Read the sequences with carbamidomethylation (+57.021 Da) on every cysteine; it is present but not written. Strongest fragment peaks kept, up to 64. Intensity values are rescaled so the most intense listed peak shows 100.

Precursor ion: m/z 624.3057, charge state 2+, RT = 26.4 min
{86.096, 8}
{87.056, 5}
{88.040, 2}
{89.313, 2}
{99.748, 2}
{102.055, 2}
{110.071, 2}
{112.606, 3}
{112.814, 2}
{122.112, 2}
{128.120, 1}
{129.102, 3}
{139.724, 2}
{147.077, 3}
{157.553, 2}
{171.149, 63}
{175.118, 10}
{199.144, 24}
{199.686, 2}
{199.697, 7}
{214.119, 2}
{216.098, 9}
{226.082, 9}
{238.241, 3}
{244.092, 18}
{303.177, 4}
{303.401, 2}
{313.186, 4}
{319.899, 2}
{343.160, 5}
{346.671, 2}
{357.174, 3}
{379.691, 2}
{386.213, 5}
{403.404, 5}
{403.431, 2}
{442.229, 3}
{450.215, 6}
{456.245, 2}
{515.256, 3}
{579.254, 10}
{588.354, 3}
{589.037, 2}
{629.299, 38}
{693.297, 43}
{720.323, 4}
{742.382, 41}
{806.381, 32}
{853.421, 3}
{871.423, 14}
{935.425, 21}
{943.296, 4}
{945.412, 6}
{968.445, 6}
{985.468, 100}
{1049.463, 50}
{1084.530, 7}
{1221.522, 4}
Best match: VVNELNEM[+15.9949]QR
Confidence in the match: almost certain
Mods: oxidation on M8
Elemental formula: C50H86N16O19S
Monoisotopic mass: 1246.5976 Da
Precursor error: -0.6 ppm
Share of listed intensity explained: 86%
Cleavages seen: 8 of 9
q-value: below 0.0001
Measured neutral mass: 1246.597 Da
Residues whose order the peaks leave open: none
Matched peaks: y1 = 175.118; y2 = 303.177; y3 = 450.215; y4 = 579.254; y5 = 693.297; y6 = 806.381; y7 = 935.425; y8 = 1049.463; b2 = 199.144; b3 = 313.186; b4 = 442.229; y3-CH4SO = 386.213; y4-CH4SO = 515.256; y5-CH4SO = 629.299; y6-CH4SO = 742.382; y7-CH4SO = 871.423; y8-CH4SO = 985.468; y9-CH4SO = 1084.530; a2 = 171.149; internal-VN = 214.119; internal-NE-CO = 216.098; internal-NE-H2O = 226.082; internal-NE = 244.092; internal-VNE = 343.160; internal-NEL = 357.174; internal-VNEL = 456.245; Imm-L/I = 86.096; Imm-N = 87.056; Imm-E = 102.055

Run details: Material from Schistosoma mansoni was analysed. Sample conditions: material: esophageal fragment of adult worm; time: adult, 45 days after mouse infection. Enzyme: trypsin. Recorded on Q Exactive HF.